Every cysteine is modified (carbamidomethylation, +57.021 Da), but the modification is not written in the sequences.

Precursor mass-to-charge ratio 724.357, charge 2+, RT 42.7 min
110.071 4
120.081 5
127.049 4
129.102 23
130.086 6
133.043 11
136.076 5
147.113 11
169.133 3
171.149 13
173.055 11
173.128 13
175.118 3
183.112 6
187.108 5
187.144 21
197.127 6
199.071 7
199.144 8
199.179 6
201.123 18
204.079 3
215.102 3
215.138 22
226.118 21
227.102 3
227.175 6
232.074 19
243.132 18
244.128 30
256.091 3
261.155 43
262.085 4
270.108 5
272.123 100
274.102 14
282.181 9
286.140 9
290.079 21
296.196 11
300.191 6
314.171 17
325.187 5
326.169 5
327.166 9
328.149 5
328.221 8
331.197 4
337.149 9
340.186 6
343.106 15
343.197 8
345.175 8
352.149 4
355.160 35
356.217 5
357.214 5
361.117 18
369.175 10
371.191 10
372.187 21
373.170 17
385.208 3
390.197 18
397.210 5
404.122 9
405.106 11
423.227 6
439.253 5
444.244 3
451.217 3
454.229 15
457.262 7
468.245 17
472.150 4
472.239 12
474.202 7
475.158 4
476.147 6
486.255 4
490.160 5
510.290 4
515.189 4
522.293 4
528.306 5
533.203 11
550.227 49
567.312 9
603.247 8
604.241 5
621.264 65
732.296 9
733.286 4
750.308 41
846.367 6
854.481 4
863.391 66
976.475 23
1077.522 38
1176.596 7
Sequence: GDVVTILEACENK
Conf.: confident
Modifications: only the fixed ones
Matched intensity: 77%
Measured neutral mass: 1446.699 Da
Fragment matches:
147.113 → y1
261.155 → y2
390.197 → y3
550.227 → y4
621.264 → y5
750.308 → y6
863.391 → y7
976.475 → y8
1077.522 → y9
1176.596 → y10
173.055 → b2
272.123 → b3
371.191 → b4
472.239 → b5
129.102 → y1-H2O
130.086 → y1-NH3
372.187 → y3-H2O
373.170 → y3-NH3
533.203 → y4-NH3
604.241 → y5-NH3
732.296 → y6-H2O
733.286 → y6-NH3
846.367 → y7-NH3
454.229 → b5-H2O
567.312 → b6-H2O
244.128 → a3
343.197 → a4
444.244 → a5
171.149 → VV-CO internal
173.128 → VT-CO internal
183.112 → VT-H2O internal
187.108 → DV-CO internal
187.144 → TI-CO internal
197.127 → TI-H2O internal
199.144 → VV internal
199.179 → IL-CO internal
201.123 → VT internal
204.079 → AC-CO internal
215.102 → DV internal
215.138 → TI internal
227.175 → IL internal
232.074 → AC internal
243.132 → LE internal
262.085 → CE-CO internal
282.181 → VVT-H2O internal
290.079 → CE internal
300.191 → VVT internal
314.171 → DVV internal
328.221 → TIL internal
343.106 → EAC-H2O internal
356.217 → ILE internal
361.117 → EAC internal
404.122 → CEN internal
457.262 → TILE internal
474.202 → LEAC internal
475.158 → ACEN internal
490.160 → EACE internal
133.043 → immonium C(cam)

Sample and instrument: Conditions of this sample: run type: standard. These are HCD spectra. The peptides are synthetic standards.